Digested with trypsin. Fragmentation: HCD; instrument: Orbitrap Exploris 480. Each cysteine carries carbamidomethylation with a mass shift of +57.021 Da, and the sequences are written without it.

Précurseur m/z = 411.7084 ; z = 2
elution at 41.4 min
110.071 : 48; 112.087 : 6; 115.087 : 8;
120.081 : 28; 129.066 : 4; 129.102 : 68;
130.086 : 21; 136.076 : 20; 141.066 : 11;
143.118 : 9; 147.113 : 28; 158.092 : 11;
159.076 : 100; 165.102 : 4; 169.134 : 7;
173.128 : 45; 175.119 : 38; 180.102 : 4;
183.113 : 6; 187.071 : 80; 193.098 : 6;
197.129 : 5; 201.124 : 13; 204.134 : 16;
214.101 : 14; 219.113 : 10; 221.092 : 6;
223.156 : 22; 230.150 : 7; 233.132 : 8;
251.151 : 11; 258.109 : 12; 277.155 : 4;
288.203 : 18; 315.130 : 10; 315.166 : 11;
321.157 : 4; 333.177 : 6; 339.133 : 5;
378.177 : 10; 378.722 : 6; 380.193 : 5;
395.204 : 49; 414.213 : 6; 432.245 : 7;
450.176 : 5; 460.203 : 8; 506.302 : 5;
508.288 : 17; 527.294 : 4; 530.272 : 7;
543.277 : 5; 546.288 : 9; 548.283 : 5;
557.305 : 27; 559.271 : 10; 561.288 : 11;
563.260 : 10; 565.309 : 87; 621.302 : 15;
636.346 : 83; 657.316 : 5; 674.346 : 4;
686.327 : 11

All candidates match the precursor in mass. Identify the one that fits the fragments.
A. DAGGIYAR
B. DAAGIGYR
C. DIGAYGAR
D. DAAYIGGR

(B)
Number of matched b and y ions: 3 for A, 8 for B, 1 for C and 5 for D.

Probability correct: 0.99
Peaks accounted for:
175.119: y1
395.204: y3
508.288: y4
565.309: y5
636.346: y6
187.071: b2
258.109: b3
315.130: b4
158.092: y1-NH3
321.157: y2-NH3
378.177: y3-NH3
548.283: y5-NH3
159.076: a2
129.066: internal-AG
193.098: internal-GY-CO
221.092: internal-GY
112.087: immonium R-NH3
136.076: immonium Y
Likely interfering peptide: SKEDVIEVEGK (3+), giving y1 147.113, y2 204.134, y3 333.177, y4 432.245, b4 460.203, b5 559.271, y5 561.288